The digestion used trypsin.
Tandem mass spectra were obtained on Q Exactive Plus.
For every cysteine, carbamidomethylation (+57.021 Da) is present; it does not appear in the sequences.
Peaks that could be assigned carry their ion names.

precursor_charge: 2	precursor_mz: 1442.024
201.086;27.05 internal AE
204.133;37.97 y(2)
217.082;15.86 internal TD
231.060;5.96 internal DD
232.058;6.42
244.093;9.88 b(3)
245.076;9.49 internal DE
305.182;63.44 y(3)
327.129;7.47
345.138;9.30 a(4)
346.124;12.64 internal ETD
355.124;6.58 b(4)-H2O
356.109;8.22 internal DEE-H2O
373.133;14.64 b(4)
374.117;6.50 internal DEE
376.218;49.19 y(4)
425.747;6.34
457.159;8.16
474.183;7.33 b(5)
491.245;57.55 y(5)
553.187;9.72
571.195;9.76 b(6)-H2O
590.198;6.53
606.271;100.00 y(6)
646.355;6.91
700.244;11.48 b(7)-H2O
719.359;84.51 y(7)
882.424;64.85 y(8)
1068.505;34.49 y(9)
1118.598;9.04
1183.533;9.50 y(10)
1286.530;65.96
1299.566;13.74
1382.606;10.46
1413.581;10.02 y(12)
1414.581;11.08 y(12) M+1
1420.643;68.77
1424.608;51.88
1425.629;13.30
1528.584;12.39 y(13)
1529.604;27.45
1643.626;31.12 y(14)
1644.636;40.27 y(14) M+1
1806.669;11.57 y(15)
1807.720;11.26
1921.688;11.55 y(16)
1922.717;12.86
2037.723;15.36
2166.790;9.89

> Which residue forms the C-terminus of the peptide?
Lysine, K.

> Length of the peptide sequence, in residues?
A total of 25 residues.

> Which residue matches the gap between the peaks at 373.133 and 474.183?
Spacing 101.050 -> threonine (T), residue mass 101.048.

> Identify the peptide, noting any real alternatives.
GDAETDEEDDYDDDDDWYLDDATGK
Certainty: high, 99%

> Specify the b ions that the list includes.
b3, b4 and b5.

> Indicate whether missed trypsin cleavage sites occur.
No site was missed.